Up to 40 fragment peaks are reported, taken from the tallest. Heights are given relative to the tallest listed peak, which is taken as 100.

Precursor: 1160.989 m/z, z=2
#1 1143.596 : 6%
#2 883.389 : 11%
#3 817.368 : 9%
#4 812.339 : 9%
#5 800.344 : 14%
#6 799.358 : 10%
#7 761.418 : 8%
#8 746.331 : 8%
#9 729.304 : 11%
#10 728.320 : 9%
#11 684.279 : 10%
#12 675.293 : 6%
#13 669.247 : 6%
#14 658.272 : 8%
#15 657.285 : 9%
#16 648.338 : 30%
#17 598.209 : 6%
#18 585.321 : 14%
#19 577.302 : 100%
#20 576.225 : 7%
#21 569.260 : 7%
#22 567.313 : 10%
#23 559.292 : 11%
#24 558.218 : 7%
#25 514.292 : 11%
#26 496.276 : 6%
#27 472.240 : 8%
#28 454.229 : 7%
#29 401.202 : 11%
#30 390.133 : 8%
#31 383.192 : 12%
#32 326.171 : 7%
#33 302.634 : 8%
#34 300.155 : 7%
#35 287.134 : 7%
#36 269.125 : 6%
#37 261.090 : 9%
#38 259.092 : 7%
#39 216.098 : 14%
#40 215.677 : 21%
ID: NTASSDVAAPVEAGDDGAAMEEVD [very likely]
Modified residues: none | Chemical formula: C92H145N25O43S | Matched intensity: 34% | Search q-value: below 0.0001 | Protein: Heat shock protein 90 (EmuJ_000008700, A0A087VWA8) | Observed mass: 2319.963 Da | Order not fixed by the main ion series: N1-T2, S4-D6, P10-D24
Peak labels:
b2 216.098
b3-H2O 269.125
b3 287.134
int. VEA 300.155
int. PVE 326.171
int. MEE 390.133
int. PVEAG 454.229
b6-H2O 558.218
int. PVEAGD 569.260
b6 576.225
b7-H2O 657.285
b7-NH3 658.272
b7 675.293
b8-H2O 728.320
b8-NH3 729.304
b8 746.331
b9-H2O 799.358
b9-NH3 800.344
b9 817.368

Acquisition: The sample was sourced from Echinococcus multilocularis. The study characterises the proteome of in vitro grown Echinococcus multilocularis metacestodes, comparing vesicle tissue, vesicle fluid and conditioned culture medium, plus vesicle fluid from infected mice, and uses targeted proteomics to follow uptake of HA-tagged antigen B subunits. Proteolysis: trypsin. The peptide ions were fragmented by HCD.